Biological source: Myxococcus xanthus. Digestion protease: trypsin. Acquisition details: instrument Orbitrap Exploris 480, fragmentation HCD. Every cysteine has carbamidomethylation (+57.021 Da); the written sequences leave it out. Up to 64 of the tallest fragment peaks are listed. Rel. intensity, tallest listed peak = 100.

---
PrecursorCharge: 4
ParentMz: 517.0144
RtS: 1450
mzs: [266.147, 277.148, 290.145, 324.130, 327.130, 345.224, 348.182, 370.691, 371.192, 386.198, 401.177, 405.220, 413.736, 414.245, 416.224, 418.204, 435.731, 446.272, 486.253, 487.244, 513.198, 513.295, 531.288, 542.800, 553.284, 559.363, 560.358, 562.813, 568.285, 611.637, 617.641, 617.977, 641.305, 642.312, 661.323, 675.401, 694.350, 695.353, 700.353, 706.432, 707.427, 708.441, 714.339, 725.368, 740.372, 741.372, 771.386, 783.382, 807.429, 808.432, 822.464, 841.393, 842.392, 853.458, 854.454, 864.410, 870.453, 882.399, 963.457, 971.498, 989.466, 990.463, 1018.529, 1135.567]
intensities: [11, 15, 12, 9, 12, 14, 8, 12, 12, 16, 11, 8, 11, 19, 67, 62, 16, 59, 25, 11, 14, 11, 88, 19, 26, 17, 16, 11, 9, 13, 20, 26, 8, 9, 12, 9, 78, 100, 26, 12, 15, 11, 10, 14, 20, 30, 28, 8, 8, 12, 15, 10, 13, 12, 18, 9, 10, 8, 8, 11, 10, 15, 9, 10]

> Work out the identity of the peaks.
y_4+ = 416.224, y_5+ +H = 553.284, y_5++ = 277.148, y_6+ +F = 700.353, y_7+ +A = 771.386, y_7++ = 386.198, y_8+ +V = 870.453, y_8++ = 435.731, y_9+ +T = 971.498, y_9++ = 486.253, y_10++ +L = 542.800, y_17+++ = 617.641, b_8+ = 882.399, b_9-H2O+ = 963.457, int EGH = 324.130, y_17+++ isotope = 617.977

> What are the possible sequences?
TLEGHEQSVLTVAFHPSGR
Certainty: 99%
Alternative assignments: none

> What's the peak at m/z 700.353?
m/z 700.353, ion y_6+, the last 6 residues (FHPSGR), charge 1+.

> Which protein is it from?
High-affnity carbon uptake protein Hat/HatR (BHS09_08230, A0AAE6KRC4), residues 278 to 296; the same sequence is also encoded elsewhere (other genes: 1).